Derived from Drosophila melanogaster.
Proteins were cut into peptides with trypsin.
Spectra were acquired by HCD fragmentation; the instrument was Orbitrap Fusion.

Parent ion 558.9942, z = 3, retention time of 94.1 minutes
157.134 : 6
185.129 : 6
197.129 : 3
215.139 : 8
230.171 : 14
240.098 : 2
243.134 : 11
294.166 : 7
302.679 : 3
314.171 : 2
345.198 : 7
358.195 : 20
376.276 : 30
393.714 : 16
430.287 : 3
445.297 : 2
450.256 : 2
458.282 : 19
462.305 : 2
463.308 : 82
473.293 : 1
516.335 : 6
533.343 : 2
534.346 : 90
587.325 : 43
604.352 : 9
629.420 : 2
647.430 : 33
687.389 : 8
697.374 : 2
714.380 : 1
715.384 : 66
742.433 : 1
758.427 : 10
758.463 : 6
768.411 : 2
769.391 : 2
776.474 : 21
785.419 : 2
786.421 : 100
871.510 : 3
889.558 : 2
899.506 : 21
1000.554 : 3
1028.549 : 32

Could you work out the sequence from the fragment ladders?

In neutral form, the 3+ precursor at m/z 558.9942 has a mass of 1673.961 Da.

Take water plus a proton (19.018) as the start and read the y series from the C-terminus:
y1 376.276: +357.258 = K(+229.16)
y2 463.308: +87.032 = S
y3 534.346: +71.038 = A
y4 647.430: +113.084 = L/I
y5 776.474: +129.044 = E
y6 889.558: +113.084 = L/I
Taking the last y ion from MH+ leaves 785.41 = a gap of unknown composition

b-ion series, N-terminus onward, starting at 1.007 (a proton):
b1 345.198: +344.191 = D with the terminal +229.16
b2 458.282: +113.084 = L/I
b3 587.325: +129.043 = E
b4 715.384: +128.059 = Q
b5 786.421: +71.037 = A
b6 899.506: +113.085 = L/I
b7 1028.549: +129.043 = E

The matching peptide is [TMT6plex]-DLEQALEIASK[TMT6plex]; 1673.961 Da is its calculated mass. The masses do not tell L from I, so that choice is not read from the ladders.

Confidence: almost certain, 99%
Fragment matches:
| m/z | ion |
|---|---|
| 376.276 | y1 +K[TMT6plex] |
| 463.308 | y2 +S |
| 534.346 | y3 +A |
| 647.430 | y4 +I |
| 776.474 | y5 +E |
| 889.558 | y6 +L |
| 345.198 | b1 +[TMT6plex]-D |
| 458.282 | b2 +L |
| 587.325 | b3 +E |
| 715.384 | b4 +Q |
| 786.421 | b5 +A |
| 899.506 | b6 +L |
| 1028.549 | b7 +E |
| 445.297 | y2-18 |
| 516.335 | y3-18 |
| 629.420 | y4-18 |
| 758.463 | y5-18 |
| 697.374 | b4-18 |
| 768.411 | b5-18 |
| 769.391 | b5-17 |
| 430.287 | a2 |
| 687.389 | a4 |
| 758.427 | a5 |
| 871.510 | a6 |
| 1000.554 | a7 |
| 157.134 | internal AL-28 |
| 185.129 | internal AL |
| 215.139 | internal LE-28 |
| 243.134 | internal LE |
| 314.171 | internal ALE |
| 230.171 | cleaved tag |